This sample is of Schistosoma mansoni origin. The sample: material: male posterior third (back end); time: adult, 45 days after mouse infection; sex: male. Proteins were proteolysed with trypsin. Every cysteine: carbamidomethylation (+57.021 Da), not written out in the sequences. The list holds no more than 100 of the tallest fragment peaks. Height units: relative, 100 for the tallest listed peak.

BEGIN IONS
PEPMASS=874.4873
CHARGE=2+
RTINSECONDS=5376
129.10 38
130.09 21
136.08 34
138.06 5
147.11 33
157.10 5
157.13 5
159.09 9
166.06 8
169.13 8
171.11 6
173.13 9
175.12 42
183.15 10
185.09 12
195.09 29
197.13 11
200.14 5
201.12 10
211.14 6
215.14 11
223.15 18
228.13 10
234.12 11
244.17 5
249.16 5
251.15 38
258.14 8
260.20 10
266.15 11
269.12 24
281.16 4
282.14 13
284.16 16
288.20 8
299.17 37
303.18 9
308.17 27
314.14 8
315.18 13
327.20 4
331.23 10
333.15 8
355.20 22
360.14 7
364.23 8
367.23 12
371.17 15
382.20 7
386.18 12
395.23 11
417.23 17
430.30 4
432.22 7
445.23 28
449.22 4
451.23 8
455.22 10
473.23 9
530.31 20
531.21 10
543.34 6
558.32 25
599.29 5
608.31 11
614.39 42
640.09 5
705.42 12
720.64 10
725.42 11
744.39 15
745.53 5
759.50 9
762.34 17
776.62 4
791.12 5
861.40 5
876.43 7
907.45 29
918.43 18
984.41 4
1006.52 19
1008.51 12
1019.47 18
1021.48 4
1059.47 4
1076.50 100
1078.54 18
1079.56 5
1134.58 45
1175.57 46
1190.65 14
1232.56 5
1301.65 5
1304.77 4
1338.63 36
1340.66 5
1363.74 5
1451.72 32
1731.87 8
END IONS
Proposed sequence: LHGHIWYVQPSVAIK (99%)
Precursor error: +1.8 ppm | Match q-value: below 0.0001 | Taxon: Schistosoma mansoni
Identified fragments:
129.10 y1-H2O
130.09 y1-NH3
136.08 Imm-Y
147.11 y1
159.09 Imm-W
223.15 a2
251.15 b2
258.14 internal-SVA
260.20 y2
266.15 internal-PSV-H2O
284.16 internal-PSV
308.17 b3
331.23 y3
355.20 internal-PSVA
417.23 a4
430.30 y4
445.23 b4
449.22 internal-WYV
558.32 b5
614.39 y6
725.42 y7-NH3
744.39 b6
907.45 b7
1006.52 b8
1134.58 b9
1190.65 y10
1301.65 b11-NH3